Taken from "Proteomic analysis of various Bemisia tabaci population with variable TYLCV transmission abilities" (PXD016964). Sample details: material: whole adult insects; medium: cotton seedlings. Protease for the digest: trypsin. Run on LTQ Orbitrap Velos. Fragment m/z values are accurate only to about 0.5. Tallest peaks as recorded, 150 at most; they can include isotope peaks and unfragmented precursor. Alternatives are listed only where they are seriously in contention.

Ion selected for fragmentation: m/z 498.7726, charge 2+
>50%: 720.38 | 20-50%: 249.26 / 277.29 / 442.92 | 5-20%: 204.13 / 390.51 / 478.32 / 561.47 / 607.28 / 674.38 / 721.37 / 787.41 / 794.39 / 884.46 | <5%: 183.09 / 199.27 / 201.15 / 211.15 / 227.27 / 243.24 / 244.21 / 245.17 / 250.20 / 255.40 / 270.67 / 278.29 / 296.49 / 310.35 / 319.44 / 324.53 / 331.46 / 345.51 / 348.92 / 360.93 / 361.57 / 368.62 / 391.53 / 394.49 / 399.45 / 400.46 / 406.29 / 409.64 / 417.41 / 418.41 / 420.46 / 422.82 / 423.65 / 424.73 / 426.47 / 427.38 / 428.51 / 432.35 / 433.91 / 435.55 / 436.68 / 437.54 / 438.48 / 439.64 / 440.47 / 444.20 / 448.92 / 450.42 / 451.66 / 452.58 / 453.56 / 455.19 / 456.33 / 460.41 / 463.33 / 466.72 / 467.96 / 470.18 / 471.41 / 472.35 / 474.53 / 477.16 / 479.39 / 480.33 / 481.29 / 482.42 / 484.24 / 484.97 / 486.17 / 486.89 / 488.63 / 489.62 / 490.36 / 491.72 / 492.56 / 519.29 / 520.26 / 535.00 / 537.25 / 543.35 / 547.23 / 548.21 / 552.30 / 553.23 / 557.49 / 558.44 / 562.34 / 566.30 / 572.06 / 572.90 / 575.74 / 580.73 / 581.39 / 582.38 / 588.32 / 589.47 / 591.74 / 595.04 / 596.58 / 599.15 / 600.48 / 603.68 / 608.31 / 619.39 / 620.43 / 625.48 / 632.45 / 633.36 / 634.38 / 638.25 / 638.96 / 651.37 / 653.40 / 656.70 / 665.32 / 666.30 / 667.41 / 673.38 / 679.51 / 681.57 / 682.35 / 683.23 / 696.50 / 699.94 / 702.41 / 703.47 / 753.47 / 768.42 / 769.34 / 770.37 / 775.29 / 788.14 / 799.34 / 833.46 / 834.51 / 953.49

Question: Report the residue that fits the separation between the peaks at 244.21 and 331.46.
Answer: Gap 87.25: serine (S), residue mass 87.03.

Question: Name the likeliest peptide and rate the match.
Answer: YLLEFSPK (confidence 0.99)

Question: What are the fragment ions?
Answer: 720.38 (y6), 249.26 (a2), 277.29 (b2), 721.37 (y6+i), 607.28 (y5), 478.32 (y4), 833.46 (y7), 331.46 (y3), 608.31 (y5+i), 666.30 (b5), 519.29 (b4), 244.21 (y2), 479.39 (y4+i), 520.26 (b4+i), 834.51 (y7+i), 667.41 (b5+i)

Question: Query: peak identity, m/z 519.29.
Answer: m/z 519.29 corresponds to b4, i.e. the first 4 residues (YLLE), charge 1+.

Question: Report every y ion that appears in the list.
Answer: y2, y3, y4, y5, y6 and y7.

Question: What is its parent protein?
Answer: Thioredoxin domain-containing protein (BEMITA_LOCUS10435, A0A9P0F4N6), residues 172 to 179.